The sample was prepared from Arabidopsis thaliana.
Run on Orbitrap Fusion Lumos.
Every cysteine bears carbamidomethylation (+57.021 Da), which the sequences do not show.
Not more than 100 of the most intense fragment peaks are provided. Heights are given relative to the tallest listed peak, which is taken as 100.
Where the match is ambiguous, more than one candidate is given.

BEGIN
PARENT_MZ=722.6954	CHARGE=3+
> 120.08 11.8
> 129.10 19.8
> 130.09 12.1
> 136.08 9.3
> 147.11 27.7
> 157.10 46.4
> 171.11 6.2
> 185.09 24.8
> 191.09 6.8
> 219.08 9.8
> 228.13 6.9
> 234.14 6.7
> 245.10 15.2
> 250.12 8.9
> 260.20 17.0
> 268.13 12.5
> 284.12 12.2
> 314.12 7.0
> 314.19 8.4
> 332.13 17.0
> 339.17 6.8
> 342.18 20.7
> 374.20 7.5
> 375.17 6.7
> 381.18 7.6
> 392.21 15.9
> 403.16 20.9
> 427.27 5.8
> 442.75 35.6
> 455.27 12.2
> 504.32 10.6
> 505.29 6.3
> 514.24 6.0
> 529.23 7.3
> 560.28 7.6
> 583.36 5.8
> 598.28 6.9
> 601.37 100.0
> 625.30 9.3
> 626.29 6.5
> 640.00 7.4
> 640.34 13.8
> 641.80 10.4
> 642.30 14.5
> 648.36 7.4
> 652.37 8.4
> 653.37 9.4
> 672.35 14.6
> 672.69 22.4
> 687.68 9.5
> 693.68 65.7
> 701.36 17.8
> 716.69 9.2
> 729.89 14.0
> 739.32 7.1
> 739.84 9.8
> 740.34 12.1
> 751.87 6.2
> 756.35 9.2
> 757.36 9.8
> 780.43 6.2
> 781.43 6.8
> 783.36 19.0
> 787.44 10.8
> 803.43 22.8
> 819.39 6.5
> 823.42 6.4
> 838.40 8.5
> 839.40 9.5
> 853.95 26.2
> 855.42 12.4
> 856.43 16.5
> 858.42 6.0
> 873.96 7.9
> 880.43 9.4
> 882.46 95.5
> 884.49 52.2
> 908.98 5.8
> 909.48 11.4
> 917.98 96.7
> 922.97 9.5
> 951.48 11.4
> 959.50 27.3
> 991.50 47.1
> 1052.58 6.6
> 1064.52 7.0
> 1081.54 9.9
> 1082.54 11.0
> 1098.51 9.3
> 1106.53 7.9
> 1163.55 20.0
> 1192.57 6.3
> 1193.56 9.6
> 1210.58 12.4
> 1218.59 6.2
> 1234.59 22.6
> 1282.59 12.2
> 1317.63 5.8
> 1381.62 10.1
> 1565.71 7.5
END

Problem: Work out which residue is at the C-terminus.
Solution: That is lysine (K).

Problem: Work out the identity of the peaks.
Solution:
147.11,y1 +K
260.20,y2 +I
504.32,y4 +PF
601.37,y5 +P
787.44,y7 +GE
884.49,y8 +P
442.75,y8(2+)
1052.58,y10 +PA
648.36,y12(2+) +RS
729.89,y13(2+) +Y
803.43,y14(2+) +F
853.95,y15(2+) +T
882.46,y16(2+) +G
917.98,y17(2+) +A
991.50,y18(2+) +M[+15.9949]
693.68,y19(3+) +P
185.09,b2 +SP
332.13,b3 +M[+15.9949]
403.16,b4 +A
514.24,b9(2+)
1282.59,b12 +SPA
641.80,b12(2+)
1565.71,b15 +PGE
783.36,b15(2+)
129.10,y1-H2O
130.09,y1-NH3
908.98,y17-H2O(2+)
959.50,y18-CH4SO(2+)
268.13,b3-CH4SO
314.12,b3-H2O
339.17,b4-CH4SO
1218.59,b12-CH4SO
157.10,a2
375.17,a4
701.36,precursor-CH4SO(3+)
716.69,precursor-H2O(3+)
191.09,M[+15.9949]A-CO internal
219.08,M[+15.9949]A internal
245.10,PM[+15.9949] internal
284.12,PGE internal
342.18,PPF internal
381.18,PGEP internal
455.27,PPFI internal
625.30,PGEPPF internal
120.08,immonium F
136.08,immonium Y
626.29,PGEPPF internal M+1
642.30,b12(2+) M+1
909.48,y17-H2O(2+) M+1

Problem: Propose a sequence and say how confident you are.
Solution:
- SPM[+15.9949]AGTFYRSPAPGEPPFIK	99%